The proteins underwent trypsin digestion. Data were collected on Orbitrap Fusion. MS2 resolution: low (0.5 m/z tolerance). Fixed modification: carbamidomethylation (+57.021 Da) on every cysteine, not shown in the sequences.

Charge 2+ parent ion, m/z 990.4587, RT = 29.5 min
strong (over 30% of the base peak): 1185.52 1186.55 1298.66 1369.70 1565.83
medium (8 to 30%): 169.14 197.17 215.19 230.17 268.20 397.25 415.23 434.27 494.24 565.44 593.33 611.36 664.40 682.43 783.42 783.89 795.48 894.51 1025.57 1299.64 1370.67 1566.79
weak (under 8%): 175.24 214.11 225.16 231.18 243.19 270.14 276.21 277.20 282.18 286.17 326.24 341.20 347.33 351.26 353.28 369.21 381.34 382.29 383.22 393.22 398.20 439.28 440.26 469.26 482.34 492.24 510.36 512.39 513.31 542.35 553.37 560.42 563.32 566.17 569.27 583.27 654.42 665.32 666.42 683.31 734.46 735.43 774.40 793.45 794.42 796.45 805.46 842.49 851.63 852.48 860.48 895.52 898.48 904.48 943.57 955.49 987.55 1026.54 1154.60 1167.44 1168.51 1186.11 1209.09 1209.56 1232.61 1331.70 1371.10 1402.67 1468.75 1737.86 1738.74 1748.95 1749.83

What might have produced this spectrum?
ELGDPVAICMTETESATR
Confidence: confident

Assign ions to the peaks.
175.24 y1, 215.19 a2, 225.16 b2-H2O, 243.19 b2, 276.21 y2, 282.18 b3-H2O, 347.33 y3, 397.25 b4-H2O, 415.23 b4, 434.27 y4, 494.24 b5-H2O, 512.39 b5, 563.32 y5, 593.33 b6-H2O, 611.36 b6, 654.42 a7, 664.40 y6 or b7-H2O, 682.43 b7, 683.31 b7 M+1, 783.42 y14^2, 793.45 y7, 794.42 y7 M+1, 795.48 b8, 796.45 b8 M+1, 894.51 y8, 895.52 y8 M+1, 955.49 b9, 1025.57 y9, 1026.54 y9 M+1, 1168.51 y10-NH3, 1185.52 y10, 1298.66 y11, 1299.64 y11 M+1, 1369.70 y12, 1370.67 y12 M+1, 1468.75 y13, 1565.83 y14, 1566.79 y14 M+1, 1737.86 y16, 1738.74 y16 M+1

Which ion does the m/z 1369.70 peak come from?
m/z 1369.70 is labelled y12, which refers to the last 12 residues (AICMTETESATR), charge 1+.

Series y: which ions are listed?
y1, y2, y3, y4, y5, y7, y8, y9, y10, y11, y12, y13, y14 and y16.

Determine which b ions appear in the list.
b2, b4, b5, b6, b7, b8 and b9.

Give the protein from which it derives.
Regulatory protein ArsR (Nmar_1628, A9A646), residues 587 to 604.